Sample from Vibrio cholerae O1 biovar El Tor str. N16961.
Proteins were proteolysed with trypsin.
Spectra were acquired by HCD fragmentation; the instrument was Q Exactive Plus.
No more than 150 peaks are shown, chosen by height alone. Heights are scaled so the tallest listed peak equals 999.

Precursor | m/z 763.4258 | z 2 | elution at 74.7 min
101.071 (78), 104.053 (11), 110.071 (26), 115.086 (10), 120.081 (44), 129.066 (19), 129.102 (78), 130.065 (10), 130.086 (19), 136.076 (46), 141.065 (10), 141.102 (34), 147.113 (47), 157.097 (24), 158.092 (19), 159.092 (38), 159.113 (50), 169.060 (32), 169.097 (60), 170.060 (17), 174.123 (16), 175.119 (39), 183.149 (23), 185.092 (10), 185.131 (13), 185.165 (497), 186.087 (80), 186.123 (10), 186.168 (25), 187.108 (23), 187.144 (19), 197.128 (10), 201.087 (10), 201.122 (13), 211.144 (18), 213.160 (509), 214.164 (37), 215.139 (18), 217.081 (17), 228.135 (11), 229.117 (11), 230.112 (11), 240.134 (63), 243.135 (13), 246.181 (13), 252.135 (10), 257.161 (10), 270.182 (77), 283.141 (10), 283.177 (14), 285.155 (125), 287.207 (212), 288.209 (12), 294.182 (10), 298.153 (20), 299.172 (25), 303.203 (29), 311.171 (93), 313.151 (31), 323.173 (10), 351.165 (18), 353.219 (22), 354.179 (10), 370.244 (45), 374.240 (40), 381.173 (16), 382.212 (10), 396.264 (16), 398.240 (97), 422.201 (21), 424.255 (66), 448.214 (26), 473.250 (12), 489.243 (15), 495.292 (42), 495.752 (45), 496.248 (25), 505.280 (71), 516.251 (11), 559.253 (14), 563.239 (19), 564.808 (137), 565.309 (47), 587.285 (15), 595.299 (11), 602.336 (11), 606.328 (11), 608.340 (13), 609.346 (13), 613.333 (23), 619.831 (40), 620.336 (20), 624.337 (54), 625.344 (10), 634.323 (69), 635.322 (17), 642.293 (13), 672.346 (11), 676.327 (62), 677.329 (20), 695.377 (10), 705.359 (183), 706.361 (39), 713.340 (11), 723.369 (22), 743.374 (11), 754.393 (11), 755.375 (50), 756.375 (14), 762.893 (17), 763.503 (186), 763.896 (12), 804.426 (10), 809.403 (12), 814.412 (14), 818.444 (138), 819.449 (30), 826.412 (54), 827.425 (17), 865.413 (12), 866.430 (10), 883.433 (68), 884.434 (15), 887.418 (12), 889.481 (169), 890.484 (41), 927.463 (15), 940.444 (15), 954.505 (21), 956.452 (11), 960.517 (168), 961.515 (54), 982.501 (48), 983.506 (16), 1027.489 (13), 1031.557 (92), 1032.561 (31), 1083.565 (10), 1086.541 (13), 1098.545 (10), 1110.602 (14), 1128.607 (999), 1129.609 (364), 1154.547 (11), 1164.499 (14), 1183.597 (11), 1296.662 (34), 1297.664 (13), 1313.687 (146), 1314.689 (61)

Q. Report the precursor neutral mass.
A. 1524.837 Da, i.e. (m/z − 1.00728) × 2.

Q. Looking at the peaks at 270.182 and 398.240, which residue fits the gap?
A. The separation is 128.058, consistent with glutamine (Q) at residue mass 128.059.

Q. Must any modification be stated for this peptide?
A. Modifications to report: none.

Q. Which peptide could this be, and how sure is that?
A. IVGQPAAAIAEMAGVK
Match probability: 99%

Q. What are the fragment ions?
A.
  101.071 immonium Q
  104.053 immonium M
  129.066 int AG
  129.102 y1-H2O+
  130.086 y1-NH3+
  141.102 int PA-CO
  147.113 y1+
  157.097 int VG
  158.092 int GQ-CO
  169.097 int PA
  185.165 a2+
  186.087 int GQ
  186.168 a2+ iso1
  201.087 int AE
  213.160 b2+
  214.164 b2+ iso1
  228.135 int AGV
  240.134 int PAA
  246.181 y2+
  270.182 b3+
  283.141 int GQP
  285.155 int VGQ
  303.203 y3+
  311.171 int PAAA
  354.179 int GQPA
  370.244 a4+
  374.240 y4+
  398.240 b4+
  424.255 int PAAAI
  495.292 b5+
  505.280 y5+
  564.808 y12++
  565.309 y12++ iso1
  619.831 y13-H2O++
  620.336 y13-H2O++ iso1
  634.323 y6+
  635.322 y6+ iso1
  705.359 y7+
  706.361 y7+ iso1
  818.444 y8+
  819.449 y8+ iso1
  889.481 y9+
  890.484 y9+ iso1
  960.517 y10+
  961.515 y10+ iso1
  1031.557 y11+
  1032.561 y11+ iso1
  1110.602 y12-H2O+
  1128.607 y12+
  1129.609 y12+ iso1
  1296.662 y14-NH3+
  1297.664 y14-NH3+ iso1
  1313.687 y14+
  1314.689 y14+ iso1